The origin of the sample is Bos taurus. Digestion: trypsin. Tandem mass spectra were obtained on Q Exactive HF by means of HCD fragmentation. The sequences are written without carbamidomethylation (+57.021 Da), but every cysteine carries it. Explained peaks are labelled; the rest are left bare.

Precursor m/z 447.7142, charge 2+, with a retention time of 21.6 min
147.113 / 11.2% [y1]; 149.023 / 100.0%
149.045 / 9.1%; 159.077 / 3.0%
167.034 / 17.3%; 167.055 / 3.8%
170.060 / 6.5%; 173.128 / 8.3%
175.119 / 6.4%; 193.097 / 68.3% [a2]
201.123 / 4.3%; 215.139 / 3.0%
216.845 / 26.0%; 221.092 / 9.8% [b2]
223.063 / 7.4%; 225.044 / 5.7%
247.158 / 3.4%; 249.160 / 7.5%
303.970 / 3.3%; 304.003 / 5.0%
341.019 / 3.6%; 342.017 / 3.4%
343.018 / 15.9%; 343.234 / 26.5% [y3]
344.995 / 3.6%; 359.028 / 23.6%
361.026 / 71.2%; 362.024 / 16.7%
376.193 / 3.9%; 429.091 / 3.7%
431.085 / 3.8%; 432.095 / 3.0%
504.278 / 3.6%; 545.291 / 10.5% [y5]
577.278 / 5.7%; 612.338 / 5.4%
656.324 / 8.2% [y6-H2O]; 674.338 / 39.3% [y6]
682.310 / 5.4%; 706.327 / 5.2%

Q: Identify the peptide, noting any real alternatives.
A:
#1 GYESDPVK (prob. 98%)

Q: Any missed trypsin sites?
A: None.

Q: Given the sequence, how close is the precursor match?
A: With a calculated m/z of 447.7138, the error comes to +0.9 ppm.